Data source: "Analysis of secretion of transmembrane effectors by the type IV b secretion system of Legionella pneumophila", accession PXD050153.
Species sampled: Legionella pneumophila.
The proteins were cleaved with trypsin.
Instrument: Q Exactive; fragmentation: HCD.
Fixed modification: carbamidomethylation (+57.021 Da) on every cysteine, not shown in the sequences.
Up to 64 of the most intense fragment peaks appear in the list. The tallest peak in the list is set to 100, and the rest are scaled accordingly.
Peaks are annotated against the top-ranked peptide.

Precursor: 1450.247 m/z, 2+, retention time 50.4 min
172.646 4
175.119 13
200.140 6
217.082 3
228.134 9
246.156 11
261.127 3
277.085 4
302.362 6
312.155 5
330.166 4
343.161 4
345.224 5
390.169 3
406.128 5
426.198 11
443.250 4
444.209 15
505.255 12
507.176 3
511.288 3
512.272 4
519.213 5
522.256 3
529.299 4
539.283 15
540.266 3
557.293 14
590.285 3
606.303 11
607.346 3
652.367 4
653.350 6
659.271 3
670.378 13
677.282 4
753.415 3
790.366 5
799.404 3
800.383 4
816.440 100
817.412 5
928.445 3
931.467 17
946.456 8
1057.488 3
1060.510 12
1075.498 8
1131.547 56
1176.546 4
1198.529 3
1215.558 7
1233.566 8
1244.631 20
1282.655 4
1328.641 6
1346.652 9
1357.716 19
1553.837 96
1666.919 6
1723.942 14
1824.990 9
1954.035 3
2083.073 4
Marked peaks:
y1 +R: 175.119
y2 +A: 246.156
y3 +V: 345.224
y4 +C: 505.255
y5 +T: 606.303
y7 +PL: 816.440
y8 +D: 931.467
y9 +E: 1060.510
y10 +A: 1131.547
y11 +I: 1244.631
y12 +L: 1357.716
y14 +PV: 1553.837
y15 +L: 1666.919
y16 +G: 1723.942
y17 +T: 1824.990
y18 +E: 1954.035
y19 +E: 2083.073
b2 +NI: 228.134
b3 +D: 343.161
b4 +T: 444.209
b5 +L: 557.293
b6 +L: 670.378
b7 +M(ox): 817.412
b8 +E: 946.456
b9 +E: 1075.498
b10 +T: 1176.546
b11 +G: 1233.566
b12 +L: 1346.652
b4-H2O: 426.198
b5-H2O: 539.283
b5-NH3: 540.266
b6-H2O: 652.367
b6-NH3: 653.350
b7-CH4SO: 753.415
b7-H2O: 799.404
b7-NH3: 800.383
b8-H2O: 928.445
b9-H2O: 1057.488
b11-H2O: 1215.558
b12-CH4SO: 1282.655
b12-H2O: 1328.641
a2: 200.140
a5: 529.299
int DT: 217.082
int LM(ox): 261.127
int M(ox)E: 277.085
int IDT-H2O: 312.155
int IDT: 330.166
int LM(ox)E: 390.169
int M(ox)EE: 406.128
int IDTL: 443.250
int M(ox)EET: 507.176
int LM(ox)EE: 519.213
Ranked matches:
  NIDTLLM(ox)EETGLPVLIAEDPLTCVAR, 99%
Modified residues: oxidation on M7; Elemental formula: C125H211N31O43S2; Monoisotopic mass: 2898.4718 Da; Cleavages seen: 22 of 25; Organism: Legionella pneumophila; Neutral mass: 2898.479 Da; Residues the ladder does not order: N1-I2, P13-V14, P20-L21